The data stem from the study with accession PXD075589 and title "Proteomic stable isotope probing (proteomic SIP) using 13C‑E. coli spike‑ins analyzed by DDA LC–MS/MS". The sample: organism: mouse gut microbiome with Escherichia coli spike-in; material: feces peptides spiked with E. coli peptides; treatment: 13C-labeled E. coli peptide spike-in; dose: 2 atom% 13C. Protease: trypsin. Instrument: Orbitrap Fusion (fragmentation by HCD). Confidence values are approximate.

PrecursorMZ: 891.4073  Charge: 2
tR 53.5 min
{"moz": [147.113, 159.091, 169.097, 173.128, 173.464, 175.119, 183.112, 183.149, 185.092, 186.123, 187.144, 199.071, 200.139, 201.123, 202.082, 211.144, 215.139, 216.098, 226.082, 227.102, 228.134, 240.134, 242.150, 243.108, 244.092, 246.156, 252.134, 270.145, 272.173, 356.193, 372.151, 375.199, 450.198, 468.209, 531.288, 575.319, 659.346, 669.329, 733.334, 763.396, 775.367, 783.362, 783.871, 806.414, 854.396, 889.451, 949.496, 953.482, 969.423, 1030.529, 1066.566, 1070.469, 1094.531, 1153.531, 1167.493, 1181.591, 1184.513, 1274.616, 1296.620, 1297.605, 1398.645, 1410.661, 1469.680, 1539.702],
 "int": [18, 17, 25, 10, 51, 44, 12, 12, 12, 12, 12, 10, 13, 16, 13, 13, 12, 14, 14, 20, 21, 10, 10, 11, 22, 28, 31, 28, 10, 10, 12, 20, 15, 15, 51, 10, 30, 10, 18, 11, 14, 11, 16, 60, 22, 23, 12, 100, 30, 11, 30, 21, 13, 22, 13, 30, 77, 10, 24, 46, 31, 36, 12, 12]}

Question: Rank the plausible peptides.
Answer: GANENDDIFFQGVEAR
How sure: 0.99

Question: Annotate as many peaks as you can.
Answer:
- 175.119: y_1 +R
- 246.156: y_2 +A
- 375.199: y_3 +E
- 531.288: y_5 +GV
- 659.346: y_6 +Q
- 806.414: y_7 +F
- 953.482: y_8 +F
- 1066.566: y_9 +I
- 1181.591: y_10 +D
- 1296.620: y_11 +D
- 1410.661: y_12 +N
- 1539.702: y_13 +E
- 243.108: b_3 +GAN
- 372.151: b_4 +E
- 226.082: b_3-NH3

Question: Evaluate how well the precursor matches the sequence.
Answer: The calculated m/z is 891.4081, so the error is -0.9 ppm.

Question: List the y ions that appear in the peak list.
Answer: y1, y2, y3, y5, y6, y7, y8, y9, y10, y11, y12 and y13.